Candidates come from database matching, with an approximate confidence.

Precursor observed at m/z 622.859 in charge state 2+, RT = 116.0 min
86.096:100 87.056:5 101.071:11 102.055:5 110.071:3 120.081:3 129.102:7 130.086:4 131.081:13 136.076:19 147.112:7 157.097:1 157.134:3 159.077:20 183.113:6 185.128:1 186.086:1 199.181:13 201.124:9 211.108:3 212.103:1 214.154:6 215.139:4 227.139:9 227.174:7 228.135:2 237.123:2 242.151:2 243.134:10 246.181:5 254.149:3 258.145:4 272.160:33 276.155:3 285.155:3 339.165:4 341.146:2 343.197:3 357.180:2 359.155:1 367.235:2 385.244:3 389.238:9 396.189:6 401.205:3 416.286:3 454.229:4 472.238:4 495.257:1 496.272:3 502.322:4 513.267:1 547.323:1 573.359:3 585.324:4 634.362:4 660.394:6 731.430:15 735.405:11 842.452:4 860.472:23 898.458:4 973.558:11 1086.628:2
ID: SALLEASALLEK, probability 55% / SALLEASAILEK, probability 40%
Observed mass: 1243.703 Da
What each peak is for the leading candidate:
ion	m/z
Imm-L/I	86.096
Imm-E	102.055
y1-H2O	129.102
y1-NH3	130.086
a2	131.081
y1	147.112
int. AL-CO	157.134
b2	159.077
int. AL	185.128
int. LL-CO	199.181
int. LE-CO	215.139
int. LL	227.174
int. LE	243.134
b3-H2O	254.149
y2-H2O	258.145
b3	272.160
y2	276.155
int. ASAL	343.197
int. EASA	359.155
b4-H2O	367.235
b4	385.244
y3	389.238
int. LEAS	401.205
b5-H2O	496.272
y4	502.322
y5	573.359
b6	585.324
y6	660.394
y7	731.430
y8	860.472
y9	973.558

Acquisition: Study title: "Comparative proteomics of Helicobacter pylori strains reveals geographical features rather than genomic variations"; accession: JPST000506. The sample: organism: Helicobacter pylori. Digestion protease: trypsin.